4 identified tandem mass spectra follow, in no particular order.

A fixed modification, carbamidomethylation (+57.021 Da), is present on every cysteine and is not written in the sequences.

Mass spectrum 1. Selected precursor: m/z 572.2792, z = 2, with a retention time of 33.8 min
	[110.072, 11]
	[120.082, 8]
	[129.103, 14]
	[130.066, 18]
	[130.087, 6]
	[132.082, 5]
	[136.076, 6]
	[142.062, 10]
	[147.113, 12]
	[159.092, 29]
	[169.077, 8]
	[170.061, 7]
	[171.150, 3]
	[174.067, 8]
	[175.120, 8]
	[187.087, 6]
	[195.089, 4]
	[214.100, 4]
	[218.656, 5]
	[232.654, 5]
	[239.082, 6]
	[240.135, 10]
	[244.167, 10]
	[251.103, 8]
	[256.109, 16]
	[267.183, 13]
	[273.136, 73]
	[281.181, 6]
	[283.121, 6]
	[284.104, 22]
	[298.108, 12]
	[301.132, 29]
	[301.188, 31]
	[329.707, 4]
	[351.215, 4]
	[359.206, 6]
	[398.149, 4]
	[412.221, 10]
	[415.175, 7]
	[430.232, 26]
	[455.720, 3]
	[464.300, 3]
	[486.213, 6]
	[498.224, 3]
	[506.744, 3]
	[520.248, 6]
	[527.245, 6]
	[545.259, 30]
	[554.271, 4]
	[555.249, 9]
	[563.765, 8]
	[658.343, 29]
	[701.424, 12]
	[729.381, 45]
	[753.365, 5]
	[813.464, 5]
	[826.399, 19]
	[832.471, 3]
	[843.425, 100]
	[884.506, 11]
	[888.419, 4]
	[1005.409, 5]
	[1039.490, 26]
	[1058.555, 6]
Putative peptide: NWNAIDEGPK (very strong)
Error: +7.2 ppm; Protein's organism: Homo sapiens
Ion assignments: 843.43: y8 | 273.14: y5^2+ | 729.38: y7 | 301.19: y3 | 545.26: y5 | 658.34: y6 | 159.09: imm W | 301.13: b2 | 430.23: y4 | 284.10: b2-NH3 | 826.40: y8-NH3 | 129.10: y1-H2O | 147.11: y1 | 244.17: y2 | 412.22: y4-H2O | 563.77: prec-NH3^2+ | 415.18: b3 | 283.12: b2-H2O | 486.21: b4 | 130.09: y1-NH3 | 527.25: y5-H2O | 398.15: b3-NH3 | 506.74: y9-NH3^2+

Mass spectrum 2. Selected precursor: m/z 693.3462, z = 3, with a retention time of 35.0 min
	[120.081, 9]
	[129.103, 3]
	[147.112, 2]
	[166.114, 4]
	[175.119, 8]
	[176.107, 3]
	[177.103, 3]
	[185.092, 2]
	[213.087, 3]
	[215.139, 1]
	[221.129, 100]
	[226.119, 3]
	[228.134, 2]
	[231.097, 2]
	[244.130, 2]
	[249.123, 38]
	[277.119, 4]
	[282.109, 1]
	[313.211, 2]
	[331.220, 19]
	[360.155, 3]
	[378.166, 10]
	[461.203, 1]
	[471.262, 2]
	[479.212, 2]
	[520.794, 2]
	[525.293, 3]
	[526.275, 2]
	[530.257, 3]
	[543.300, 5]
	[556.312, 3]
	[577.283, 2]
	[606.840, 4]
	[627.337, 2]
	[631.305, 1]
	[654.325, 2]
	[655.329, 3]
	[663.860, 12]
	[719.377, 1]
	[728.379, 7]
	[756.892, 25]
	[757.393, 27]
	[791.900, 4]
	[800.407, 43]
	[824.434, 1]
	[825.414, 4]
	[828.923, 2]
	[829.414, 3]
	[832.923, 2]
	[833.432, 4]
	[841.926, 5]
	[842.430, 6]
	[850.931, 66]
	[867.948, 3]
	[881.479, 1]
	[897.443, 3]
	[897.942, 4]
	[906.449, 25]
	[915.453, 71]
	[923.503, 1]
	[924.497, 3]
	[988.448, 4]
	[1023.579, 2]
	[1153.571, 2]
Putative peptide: TFETSGENTAVVAVEPDRR (very strong)
Error: +4.4 ppm; Protein's organism: Homo sapiens
Ion assignments: 221.13: a2 | 915.45: y17^2+ | 850.93: y16^2+ | 800.41: y15^2+ | 249.12: b2 | 757.39: y14^2+ iso1 | 906.45: y17-H2O^2+ | 756.89: y14^2+ | 331.22: y2 | 663.86: y12^2+ | 378.17: b3 | 120.08: imm F | 175.12: y1 | 728.38: y13^2+ | 842.43: y16-H2O^2+ iso1 | 543.30: y4 | 841.93: y16-H2O^2+ | 606.84: y11^2+ | 825.41: y7-NH3 | 277.12: internal FE | 166.11: y2^2+ | 791.90: y15-NH3^2+ | 213.09: internal PD | 924.50: y8-NH3 | 360.16: b3-H2O | 556.31: y10^2+ | 525.29: y4-H2O | 526.28: y4-NH3 | 479.21: b4 | 471.26: y8^2+ | 231.10: internal ET | 520.79: y9^2+ | 313.21: y2-H2O | 654.33: y5-H2O | 185.09: internal PD-CO | 923.50: y8-H2O | 461.20: b4-H2O | 719.38: y13-H2O^2+ | 824.43: y7-H2O

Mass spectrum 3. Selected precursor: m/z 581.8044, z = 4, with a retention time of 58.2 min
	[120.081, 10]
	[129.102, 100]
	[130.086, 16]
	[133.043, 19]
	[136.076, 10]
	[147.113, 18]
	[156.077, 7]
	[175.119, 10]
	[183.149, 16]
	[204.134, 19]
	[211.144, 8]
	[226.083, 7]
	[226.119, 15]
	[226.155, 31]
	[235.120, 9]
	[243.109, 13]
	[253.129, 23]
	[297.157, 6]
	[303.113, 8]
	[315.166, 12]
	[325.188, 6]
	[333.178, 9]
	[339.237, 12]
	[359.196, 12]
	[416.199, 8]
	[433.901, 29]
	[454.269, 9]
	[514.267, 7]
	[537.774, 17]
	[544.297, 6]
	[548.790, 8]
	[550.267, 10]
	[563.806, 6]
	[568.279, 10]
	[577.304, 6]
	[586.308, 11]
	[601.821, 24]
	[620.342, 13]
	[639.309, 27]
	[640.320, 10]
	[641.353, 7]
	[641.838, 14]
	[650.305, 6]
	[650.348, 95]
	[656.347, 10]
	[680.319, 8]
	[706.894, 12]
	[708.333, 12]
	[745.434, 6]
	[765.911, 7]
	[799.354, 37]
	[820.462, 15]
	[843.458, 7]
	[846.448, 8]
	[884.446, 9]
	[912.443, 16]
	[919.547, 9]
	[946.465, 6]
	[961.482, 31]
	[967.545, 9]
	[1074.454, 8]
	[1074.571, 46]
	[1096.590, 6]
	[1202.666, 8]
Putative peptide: (pyro)-QAADKAACLLPKLDELRDEGK (very strong)
Error: +1.8 ppm; Protein's organism: Homo sapiens
Ion assignments: 129.10: y1-H2O | 650.35: y11^2+ | 799.35: b8 | 226.16: internal PK | 433.90: y11^3+ | 639.31: b7 | 601.82: y10^2+ | 133.04: imm C(cam) | 204.13: y2 | 147.11: y1 | 537.77: y9^2+ | 130.09: y1-NH3 | 183.15: internal LP-CO | 226.12: a3 | 641.84: y11-NH3^2+ | 315.17: y3-H2O | 359.20: y6^2+ | 706.89: y12^2+ | 339.24: internal LPK | 586.31: y15^3+ | 568.28: b6 | 550.27: b6-H2O | 454.27: internal PKLD | 333.18: y3 | 416.20: internal AACL | 303.11: internal AAC | 846.45: y7 | 211.14: internal LP | 641.35: y11-H2O^2+ | 843.46: y14^2+ | 577.30: prec-H2O^4+

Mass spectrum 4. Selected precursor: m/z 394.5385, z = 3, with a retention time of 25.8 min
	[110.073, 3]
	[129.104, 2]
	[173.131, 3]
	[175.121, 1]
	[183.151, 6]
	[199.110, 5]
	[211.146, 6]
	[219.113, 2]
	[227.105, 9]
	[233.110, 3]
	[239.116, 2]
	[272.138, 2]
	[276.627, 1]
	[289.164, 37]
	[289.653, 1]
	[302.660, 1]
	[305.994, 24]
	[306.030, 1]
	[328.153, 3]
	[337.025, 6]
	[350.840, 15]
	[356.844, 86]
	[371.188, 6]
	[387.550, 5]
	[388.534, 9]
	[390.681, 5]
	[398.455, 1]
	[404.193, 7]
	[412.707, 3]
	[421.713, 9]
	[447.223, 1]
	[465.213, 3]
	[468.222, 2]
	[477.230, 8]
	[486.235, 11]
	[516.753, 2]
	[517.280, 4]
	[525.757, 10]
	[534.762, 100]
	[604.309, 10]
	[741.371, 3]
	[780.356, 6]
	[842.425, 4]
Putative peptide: LPETHSLDNR (very strong)
Error: +8.5 ppm; Protein's organism: Homo sapiens
Ion assignments: 534.76: y9^2+ | 356.84: y9^3+ | 289.16: y2 | 486.24: y8^2+ | 525.76: y9-H2O^2+ | 604.31: y5 | 227.11: internal PE | 421.71: y7^2+ | 388.53: prec-H2O^3+ | 477.23: y8-H2O^2+ | 404.19: y3 | 371.19: y6^2+ | 211.15: b2 | 183.15: a2 | 199.11: internal PE-CO | 842.43: y7 | 517.28: y4 | 110.07: imm H | 741.37: y6 | 412.71: y7-H2O^2+ | 328.15: internal PET | 465.21: internal PETH | 239.12: internal TH | 272.14: y2-NH3 | 175.12: y1 | 289.65: b5^2+ | 447.22: b8^2+ | 302.66: y5^2+

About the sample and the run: Derived from Homo sapiens. Fragmentation = HCD.